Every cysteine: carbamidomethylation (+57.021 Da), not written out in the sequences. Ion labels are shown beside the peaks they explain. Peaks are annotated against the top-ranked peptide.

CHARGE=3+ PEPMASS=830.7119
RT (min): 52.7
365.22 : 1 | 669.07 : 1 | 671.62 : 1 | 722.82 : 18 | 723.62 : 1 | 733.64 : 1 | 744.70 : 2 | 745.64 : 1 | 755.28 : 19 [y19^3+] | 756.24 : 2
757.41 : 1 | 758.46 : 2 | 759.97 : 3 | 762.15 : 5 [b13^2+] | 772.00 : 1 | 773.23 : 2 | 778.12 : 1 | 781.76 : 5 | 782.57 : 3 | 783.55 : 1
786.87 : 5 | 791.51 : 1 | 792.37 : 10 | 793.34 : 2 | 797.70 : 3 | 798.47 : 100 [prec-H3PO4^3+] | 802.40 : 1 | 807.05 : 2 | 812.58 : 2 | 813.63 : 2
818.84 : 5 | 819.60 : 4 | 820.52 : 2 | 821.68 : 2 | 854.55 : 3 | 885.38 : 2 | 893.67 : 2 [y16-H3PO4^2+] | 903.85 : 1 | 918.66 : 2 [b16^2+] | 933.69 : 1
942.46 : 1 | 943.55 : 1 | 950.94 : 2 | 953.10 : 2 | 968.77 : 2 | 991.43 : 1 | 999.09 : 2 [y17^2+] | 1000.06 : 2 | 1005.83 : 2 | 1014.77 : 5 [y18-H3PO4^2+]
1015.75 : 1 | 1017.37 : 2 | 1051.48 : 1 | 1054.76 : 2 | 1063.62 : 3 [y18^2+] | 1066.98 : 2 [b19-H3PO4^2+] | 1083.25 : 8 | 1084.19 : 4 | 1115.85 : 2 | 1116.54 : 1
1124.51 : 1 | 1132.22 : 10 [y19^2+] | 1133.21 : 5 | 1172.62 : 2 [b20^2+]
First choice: VQHELDEAEERADIAES[Phospho]QVNK
Certainty: 0.99
Mods: phosphorylation on S17
Elemental formula: C99H161N30O43P
Monoisotopic mass: 2489.1071 Da
Error: +2.7 ppm
Backbone bonds with an ion: 6 of 20
Stretches of unproven order: V1-Q2, L5-D13, I14-E16, S17-N20

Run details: Sample origin: Mus musculus. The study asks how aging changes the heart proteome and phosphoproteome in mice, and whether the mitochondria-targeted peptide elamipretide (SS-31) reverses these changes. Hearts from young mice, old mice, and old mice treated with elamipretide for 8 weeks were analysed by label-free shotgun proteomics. Recorded for this sample: material: heart; extract: phosphopeptide enrichment (Fe-IMAC); method: LTQ Orbitrap Velos, CID ion trap MS/MS. Proteins were digested with trypsin. For these spectra the fragmentation method was CID. MS2 resolution: low (0.5 m/z tolerance).